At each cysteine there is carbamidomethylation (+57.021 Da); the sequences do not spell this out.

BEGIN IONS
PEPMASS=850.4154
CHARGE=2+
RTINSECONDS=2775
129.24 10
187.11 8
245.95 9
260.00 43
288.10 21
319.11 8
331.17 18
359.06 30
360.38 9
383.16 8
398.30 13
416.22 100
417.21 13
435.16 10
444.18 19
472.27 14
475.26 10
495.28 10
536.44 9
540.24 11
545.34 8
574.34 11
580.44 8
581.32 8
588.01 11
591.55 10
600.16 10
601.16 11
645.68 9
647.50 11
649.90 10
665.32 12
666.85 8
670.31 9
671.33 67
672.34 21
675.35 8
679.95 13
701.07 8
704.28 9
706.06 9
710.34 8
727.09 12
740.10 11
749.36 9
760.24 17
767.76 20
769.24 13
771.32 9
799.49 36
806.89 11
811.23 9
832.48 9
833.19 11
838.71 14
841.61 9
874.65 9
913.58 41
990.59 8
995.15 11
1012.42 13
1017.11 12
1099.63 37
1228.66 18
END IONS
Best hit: SGDVIESVNGAPVNDAR
Chance of being right: 0.98
PTMs: none; Molecular formula: C69H114N22O28; Mass error: -0.6 ppm; Matched intensity: 43%; Neutral mass: 1698.816 Da; Stretches of unproven order: G2-D3, S7-V8, G10-A11, N14-D15, A16-R17
Peak identities: 245.95 y2, 260.00 b3, 331.17 a4, 359.06 b4, 444.18 a5, 472.27 b5, 475.26 y4, 574.34 y5, 601.16 b6, 670.31 b7-H2O, 671.33 y6, 672.34 y6 13C, 799.49 y8, 806.89 y16^2, 841.61 precursor-H2O^2, 913.58 y9, 1012.42 y10 or b11-NH3, 1099.63 y11, 1228.66 y12

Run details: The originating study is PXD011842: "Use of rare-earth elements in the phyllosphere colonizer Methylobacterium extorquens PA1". Derived from Methylorubrum extorquens PA1. Cleaved with trypsin. Which instrument and fragmentation? Orbitrap Fusion and HCD. Expect fragment mass errors of up to 0.5 m/z.